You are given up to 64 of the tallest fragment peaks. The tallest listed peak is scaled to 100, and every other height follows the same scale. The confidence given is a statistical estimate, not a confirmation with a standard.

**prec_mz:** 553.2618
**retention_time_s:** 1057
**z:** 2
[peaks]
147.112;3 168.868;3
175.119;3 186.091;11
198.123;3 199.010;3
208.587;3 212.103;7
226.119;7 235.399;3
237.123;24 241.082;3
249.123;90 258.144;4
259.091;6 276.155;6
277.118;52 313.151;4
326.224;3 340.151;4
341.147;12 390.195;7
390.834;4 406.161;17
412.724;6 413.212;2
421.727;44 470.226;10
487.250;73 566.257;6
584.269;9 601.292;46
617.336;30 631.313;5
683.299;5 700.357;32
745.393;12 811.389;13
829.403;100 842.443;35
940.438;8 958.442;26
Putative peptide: FEEVNPNEK (confident)
Mods: none
Chemical formula: C48H72N12O18
Monoisotopic mass: 1104.5088 Da
Error: +0.3 ppm
Intensity explained: 71%
Bonds covered: 8 of 8
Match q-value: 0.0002
Neutral mass: 1104.509 Da
Fragment annotation:
147.11: y1
276.16: y2
390.20: y3
487.25: y4
601.29: y5
700.36: y6
829.40: y7
958.44: y8
277.12: b2
406.16: b3
258.14: y2-H2O
470.23: y4-NH3
584.27: y5-NH3
811.39: y7-H2O
940.44: y8-H2O
249.12: a2
212.10: internal NP
241.08: internal EE-H2O
259.09: internal EE
341.15: internal PNE

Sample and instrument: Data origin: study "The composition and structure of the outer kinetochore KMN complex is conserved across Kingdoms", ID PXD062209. Sample species: Arabidopsis thaliana. Conditions of this sample: material: cell suspension culture; extract: GSrhino affinity purification, on-bead digest. Protease used: trypsin. The instrument was Q Exactive.